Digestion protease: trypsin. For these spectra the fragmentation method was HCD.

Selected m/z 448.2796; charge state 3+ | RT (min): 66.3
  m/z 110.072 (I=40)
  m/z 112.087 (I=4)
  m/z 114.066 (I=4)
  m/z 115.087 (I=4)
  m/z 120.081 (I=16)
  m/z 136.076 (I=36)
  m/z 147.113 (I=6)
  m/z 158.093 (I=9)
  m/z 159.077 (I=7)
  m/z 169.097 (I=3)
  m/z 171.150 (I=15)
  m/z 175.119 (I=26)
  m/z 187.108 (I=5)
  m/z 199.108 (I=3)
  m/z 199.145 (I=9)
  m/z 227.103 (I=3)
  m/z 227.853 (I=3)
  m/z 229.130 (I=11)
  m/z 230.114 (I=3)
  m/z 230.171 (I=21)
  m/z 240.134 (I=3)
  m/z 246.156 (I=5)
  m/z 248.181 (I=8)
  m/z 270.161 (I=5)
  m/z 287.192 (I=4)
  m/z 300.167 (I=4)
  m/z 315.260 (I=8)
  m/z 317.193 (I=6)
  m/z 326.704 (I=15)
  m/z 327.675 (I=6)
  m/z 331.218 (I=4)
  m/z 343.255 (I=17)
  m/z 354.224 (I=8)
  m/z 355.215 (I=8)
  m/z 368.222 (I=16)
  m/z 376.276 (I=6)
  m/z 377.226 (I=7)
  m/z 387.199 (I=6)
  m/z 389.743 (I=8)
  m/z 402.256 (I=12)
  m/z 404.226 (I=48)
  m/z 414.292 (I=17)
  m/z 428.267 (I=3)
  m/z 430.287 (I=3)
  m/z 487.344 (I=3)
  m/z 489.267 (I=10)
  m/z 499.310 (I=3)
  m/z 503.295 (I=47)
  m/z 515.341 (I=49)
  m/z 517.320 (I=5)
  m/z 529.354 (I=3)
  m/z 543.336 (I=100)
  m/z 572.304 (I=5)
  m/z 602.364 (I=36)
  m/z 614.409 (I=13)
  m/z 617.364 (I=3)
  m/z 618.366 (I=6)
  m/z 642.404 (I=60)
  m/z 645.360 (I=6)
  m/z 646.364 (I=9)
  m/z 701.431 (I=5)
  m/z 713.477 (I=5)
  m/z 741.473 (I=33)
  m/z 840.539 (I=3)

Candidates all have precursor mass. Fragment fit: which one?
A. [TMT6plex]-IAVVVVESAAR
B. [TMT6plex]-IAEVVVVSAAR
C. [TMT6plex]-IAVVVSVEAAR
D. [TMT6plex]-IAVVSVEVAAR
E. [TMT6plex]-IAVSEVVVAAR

B - [TMT6plex]-IAEVVVVSAAR. In terms of matched b and y ions, the counts are 6 for A, 13 for B, 5 for C, 5 for D and 6 for E.

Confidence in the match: very strong, 99%
Matched peaks: imm. R-NH3 at 112.09 | y1-NH3 at 158.09 | internal-SA at 159.08 | internal-VS-H2O at 169.10 | internal-VV-CO at 171.15 | y1 at 175.12 | internal-VS at 187.11 | internal-VV at 199.15 | y2-NH3 at 229.13 | internal-SAA at 230.11 | tag ion at 230.17 | y2 at 246.16 | y3-NH3 at 300.17 | a1 at 315.26 | y3 at 317.19 | b1 at 343.26 | y4-NH3 at 387.20 | y4 at 404.23 | b2 at 414.29 | y5 at 503.30 | a3 at 515.34 | b3 at 543.34 | y6 at 602.36 | a4 at 614.41 | b4 at 642.40 | y7 at 701.43 | a5 at 713.48 | b5 at 741.47 | b6 at 840.54